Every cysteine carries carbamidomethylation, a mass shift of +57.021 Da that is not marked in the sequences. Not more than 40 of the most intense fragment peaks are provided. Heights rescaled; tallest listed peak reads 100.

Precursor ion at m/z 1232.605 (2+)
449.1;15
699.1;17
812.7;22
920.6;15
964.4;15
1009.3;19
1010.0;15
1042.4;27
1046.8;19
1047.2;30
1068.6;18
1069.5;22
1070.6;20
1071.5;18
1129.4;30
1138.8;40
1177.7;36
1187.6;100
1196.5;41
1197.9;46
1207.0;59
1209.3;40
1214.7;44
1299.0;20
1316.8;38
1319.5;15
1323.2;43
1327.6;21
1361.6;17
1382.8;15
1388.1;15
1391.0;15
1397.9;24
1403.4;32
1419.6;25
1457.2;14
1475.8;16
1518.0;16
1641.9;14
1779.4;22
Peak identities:
m/z 1397.9: b(13)
m/z 449.1: y(4)
Putative peptide: WIAQGLSDADLNLSTDMAISNTK
Conf.: 60%
Neutral mass: 2463.195 Da

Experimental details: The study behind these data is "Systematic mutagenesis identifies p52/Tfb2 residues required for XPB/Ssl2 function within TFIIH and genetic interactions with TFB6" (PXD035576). Organism: Saccharomyces cerevisiae. Recorded for this sample: material: Rad3-protein A immunoprecipitate (TFIIH) from whole-cell extract; medium: CSM minus leucine; extract: IgG pull-down, TEV elution, trypsin digest. Digest: trypsin. Analysis was carried out on Orbitrap Eclipse. MS2 resolution: low (0.5 m/z tolerance).